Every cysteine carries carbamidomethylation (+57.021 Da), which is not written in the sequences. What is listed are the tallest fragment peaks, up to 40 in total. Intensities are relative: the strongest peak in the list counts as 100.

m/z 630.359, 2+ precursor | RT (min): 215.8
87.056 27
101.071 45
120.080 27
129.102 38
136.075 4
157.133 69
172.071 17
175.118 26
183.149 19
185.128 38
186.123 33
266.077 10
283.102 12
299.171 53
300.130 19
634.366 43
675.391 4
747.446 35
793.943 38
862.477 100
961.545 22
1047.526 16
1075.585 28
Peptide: ALNVDIAQLFR
Confidence in the match: firm
Chemical formula: C57H94N16O16
From protein: Transcriptional regulator, Cro/CI family (PP_2245, Q88KP5)
Position in protein: 63-73
Precursor neutral mass: 1258.703 Da
Labelled peaks:
87.056	imm N
101.071	imm Q
120.080	imm F
157.133	a2
175.118	y1
185.128	b2
299.171	b3
634.366	y5
747.446	y6
862.477	y7
961.545	y8
1075.585	y9

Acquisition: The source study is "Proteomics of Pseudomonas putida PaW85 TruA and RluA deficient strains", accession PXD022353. This sample is of Pseudomonas putida KT2440 origin. Experimental condition: strain: PaW85 (KT2440 isogenic); material: whole cells; genotype: rluA deletion; medium: M9 glucose + casamino acids; time: mid-log phase. Digestion: trypsin. Spectra from LTQ Orbitrap XL.